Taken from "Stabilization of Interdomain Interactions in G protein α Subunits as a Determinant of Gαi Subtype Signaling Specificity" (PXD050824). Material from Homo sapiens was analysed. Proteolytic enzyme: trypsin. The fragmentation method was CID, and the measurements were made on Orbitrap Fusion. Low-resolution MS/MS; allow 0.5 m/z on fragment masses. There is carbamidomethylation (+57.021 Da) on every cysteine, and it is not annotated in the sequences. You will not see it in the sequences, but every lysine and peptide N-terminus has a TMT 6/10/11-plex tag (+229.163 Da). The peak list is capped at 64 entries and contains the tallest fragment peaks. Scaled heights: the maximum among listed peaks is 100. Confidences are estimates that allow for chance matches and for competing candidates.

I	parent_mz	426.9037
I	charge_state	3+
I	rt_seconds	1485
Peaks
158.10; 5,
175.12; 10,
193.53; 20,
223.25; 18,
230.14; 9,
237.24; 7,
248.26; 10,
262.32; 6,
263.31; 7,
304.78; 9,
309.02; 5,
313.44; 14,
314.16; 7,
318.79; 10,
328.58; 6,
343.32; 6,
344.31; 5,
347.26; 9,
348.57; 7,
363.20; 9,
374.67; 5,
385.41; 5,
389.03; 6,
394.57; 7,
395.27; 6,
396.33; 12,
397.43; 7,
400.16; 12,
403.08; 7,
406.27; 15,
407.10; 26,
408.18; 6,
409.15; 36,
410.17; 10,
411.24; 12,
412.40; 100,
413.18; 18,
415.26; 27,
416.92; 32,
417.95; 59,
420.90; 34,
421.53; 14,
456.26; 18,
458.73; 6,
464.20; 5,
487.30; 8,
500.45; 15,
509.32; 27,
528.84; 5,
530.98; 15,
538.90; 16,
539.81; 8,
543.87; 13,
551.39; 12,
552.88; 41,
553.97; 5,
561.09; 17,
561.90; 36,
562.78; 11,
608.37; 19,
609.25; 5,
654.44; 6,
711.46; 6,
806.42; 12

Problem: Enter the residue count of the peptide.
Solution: It contains 10 residues.

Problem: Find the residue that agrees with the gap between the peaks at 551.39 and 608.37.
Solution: The peaks are 56.98 apart, matching glycine (G) with residue mass 57.02.

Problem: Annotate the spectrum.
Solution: 175.12 y(1) | 262.32 y(2) | 363.20 y(3) | 464.20 y(4) | 551.39 y(5) | 608.37 y(6) | 304.78 y(6)++ | 806.42 y(8) | 237.24 b(2)++ | 458.73 b(7)++ | 509.32 b(8)++ | 552.88 b(9)++ | 158.10 y(1)-NH3 | 456.26 b(2)-NH3 | 654.44 b(4)-NH3 | 500.45 b(8)-H2O++ | 543.87 b(9)-H2O++ | 420.90 precursor-H2O+++ | 609.25 y(6) isotope

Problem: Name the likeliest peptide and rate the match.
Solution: RSPTGSTTSR (confident)

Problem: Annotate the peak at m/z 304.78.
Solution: The peak at m/z 304.78 belongs to y(6)++, i.e. the last 6 residues (GSTTSR), charge 2+.

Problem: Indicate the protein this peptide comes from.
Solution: CLIP-associating protein 1 (CLASP1, Q7Z460), residues 571 to 580.

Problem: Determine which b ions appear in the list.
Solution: b2, b7, b8 and b9.

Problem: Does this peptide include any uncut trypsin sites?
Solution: Uncut after R1; total 1.